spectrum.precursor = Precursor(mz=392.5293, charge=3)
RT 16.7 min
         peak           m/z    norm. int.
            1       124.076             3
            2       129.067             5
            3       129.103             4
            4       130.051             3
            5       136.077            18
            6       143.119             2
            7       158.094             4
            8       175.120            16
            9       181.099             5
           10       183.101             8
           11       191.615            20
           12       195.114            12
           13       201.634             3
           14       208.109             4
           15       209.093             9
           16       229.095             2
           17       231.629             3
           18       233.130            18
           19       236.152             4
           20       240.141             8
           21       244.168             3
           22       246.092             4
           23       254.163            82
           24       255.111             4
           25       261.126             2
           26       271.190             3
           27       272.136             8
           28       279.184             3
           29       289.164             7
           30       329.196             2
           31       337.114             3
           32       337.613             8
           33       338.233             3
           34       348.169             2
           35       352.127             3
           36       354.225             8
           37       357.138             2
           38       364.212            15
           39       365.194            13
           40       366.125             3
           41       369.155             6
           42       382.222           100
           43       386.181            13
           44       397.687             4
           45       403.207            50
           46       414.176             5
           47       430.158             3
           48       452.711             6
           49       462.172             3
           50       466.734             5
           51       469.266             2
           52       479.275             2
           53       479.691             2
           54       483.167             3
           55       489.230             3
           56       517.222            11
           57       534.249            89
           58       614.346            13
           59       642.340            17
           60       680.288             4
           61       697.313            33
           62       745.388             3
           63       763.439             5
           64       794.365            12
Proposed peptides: {"RPQPYMNNR": "very strong, 99%"}
Mods: none | Chemical formula: C49H78N18O14S | Calculated mass: 1174.5666 Da | Precursor mass error: -0.4 ppm | Matched intensity: 81% | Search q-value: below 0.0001 | Precursor neutral mass: 1174.566 Da
Marked peaks:
- immonium Y, 136.08
- y1-NH3, 158.09
- y1, 175.12
- b3-NH3++, 183.10
- b3++, 191.62
- internal NN, 229.10
- b4-NH3++, 231.63
- internal PY-CO, 233.13
- b2-H2O, 236.15
- b4++, 240.14
- internal MN, 246.09
- b2, 254.16
- internal PY, 261.13
- y2-NH3, 272.14
- y2, 289.16
- a3, 354.23
- b3-H2O, 364.21
- b3-NH3, 365.19
- b3, 382.22
- y3-NH3, 386.18
- y6++, 397.69
- y3, 403.21
- b4, 479.28
- y4-NH3, 517.22
- y4, 534.25
- a5, 614.35
- b5, 642.34
- y5-NH3, 680.29
- y5, 697.31
- y6, 794.37

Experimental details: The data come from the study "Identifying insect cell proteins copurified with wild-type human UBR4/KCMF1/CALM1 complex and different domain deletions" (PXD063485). Sample species: Trichoplusia ni. Experimental condition: strain: High Five cells; material: purified recombinant human UBR4/KCMF1/CALM1 complex with copurified insect proteins; extract: HisTrap affinity and size-exclusion purification. Digestion enzyme: trypsin. Instrument and fragmentation method: Orbitrap Exploris 480, HCD.